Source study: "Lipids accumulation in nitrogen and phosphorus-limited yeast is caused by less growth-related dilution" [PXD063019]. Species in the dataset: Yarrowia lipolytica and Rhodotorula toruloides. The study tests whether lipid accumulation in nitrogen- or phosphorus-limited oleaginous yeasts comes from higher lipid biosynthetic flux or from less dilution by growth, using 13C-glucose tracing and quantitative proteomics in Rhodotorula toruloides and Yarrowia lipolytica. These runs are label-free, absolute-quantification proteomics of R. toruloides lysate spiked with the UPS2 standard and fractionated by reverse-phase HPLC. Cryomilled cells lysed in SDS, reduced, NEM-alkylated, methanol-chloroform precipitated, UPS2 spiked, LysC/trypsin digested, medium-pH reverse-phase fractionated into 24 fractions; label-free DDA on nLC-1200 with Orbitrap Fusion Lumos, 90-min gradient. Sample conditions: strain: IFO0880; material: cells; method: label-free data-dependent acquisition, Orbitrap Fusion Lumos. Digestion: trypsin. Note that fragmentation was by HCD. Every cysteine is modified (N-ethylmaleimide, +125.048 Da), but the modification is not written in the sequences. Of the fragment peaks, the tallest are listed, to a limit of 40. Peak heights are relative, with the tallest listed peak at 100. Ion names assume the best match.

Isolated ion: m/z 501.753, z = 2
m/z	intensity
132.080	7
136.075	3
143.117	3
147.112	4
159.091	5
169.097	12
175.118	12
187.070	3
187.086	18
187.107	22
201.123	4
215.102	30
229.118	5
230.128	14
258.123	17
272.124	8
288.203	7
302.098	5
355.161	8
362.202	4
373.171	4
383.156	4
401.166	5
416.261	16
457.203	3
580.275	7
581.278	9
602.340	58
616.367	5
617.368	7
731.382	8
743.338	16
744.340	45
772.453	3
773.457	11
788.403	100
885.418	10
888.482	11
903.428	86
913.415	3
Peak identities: {"y_1 +R": 175.118, "y_2 +I": 288.203, "y_3 +Q": 416.261, "y_4 +W": 602.340, "y_5 +E": 731.382, "y_6 +G": 788.403, "y_7 +D": 903.428, "b_2 +VD": 215.102, "b_3 +G": 272.124, "b_4 +E": 401.166, "y_7-H2O": 885.418, "b_4-H2O": 383.156, "a_2": 187.107, "a_4": 373.171, "internal GE": 187.070, "internal DGE": 302.098, "imm. W": 159.091}
First choice: VDGEWQIR
Assignment confidence: 99%
Formula: C44H67N13O14
Intensity explained: 64%
Bond coverage: 7 of 7
Protein match: Protoporphyrinogen oxidase (FGENESH: predicted gene_18.85, A0A0K3CRD9)
Neutral mass: 1001.491 Da